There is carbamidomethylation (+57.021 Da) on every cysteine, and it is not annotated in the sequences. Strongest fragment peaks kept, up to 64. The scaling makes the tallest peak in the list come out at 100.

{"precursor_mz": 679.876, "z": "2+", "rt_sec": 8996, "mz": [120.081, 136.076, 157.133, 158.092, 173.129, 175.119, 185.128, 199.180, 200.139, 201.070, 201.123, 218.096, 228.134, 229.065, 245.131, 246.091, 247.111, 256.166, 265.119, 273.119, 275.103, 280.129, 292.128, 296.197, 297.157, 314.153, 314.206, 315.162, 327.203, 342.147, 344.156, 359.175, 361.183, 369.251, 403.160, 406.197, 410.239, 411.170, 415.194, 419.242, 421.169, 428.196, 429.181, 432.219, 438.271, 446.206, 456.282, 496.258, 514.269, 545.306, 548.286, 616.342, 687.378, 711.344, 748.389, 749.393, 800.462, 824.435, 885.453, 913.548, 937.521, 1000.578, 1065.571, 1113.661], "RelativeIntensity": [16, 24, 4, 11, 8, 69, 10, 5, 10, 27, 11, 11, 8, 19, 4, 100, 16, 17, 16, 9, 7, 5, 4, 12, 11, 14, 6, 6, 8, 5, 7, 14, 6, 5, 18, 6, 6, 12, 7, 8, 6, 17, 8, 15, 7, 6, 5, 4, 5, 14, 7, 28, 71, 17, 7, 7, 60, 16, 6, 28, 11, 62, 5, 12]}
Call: MNISLIAALAADR
How sure: 99%
Elemental formula: C58H103N17O18S; Monoisotopic mass: 1357.7388 Da; Matched intensity: 69%; Bonds covered: 10 of 12; From protein: Dihydrofolate reductase (folA, B4F2I5); Observed mass: 1357.737 Da
Fragment matches:
| m/z | ion |
|---|---|
| 175.119 | y1 |
| 361.183 | y3 |
| 432.219 | y4 |
| 545.306 | y5 |
| 616.342 | y6 |
| 687.378 | y7 |
| 800.462 | y8 |
| 913.548 | y9 |
| 1000.578 | y10 |
| 1113.661 | y11 |
| 246.091 | b2 |
| 359.175 | b3 |
| 446.206 | b4 |
| 158.092 | y1-NH3 |
| 273.119 | y2-NH3 |
| 344.156 | y3-NH3 |
| 415.194 | y4-NH3 |
| 229.065 | b2-NH3 |
| 342.147 | b3-NH3 |
| 428.196 | b4-H2O |
| 429.181 | b4-NH3 |
| 218.096 | a2 |
| 157.133 | internal IA-CO |
| 173.129 | internal IS-CO |
| 185.128 | internal IA |
| 200.139 | internal NI-CO |
| 201.123 | internal IS |
| 228.134 | internal NI |
| 256.166 | internal IAA |
| 296.197 | internal ISL-H2O |
| 314.206 | internal ISL |
| 327.203 | internal AALA |
| 369.251 | internal LIAA |

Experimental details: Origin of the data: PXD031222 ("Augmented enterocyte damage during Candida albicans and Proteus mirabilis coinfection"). The study's record names Candida albicans and Proteus mirabilis HI4320. The sample: strain: HI4320; medium: KBM cell culture medium; treatment: none (unconditioned medium); time: 5 h. Protein cleavage by trypsin. Spectra from Q Exactive HF.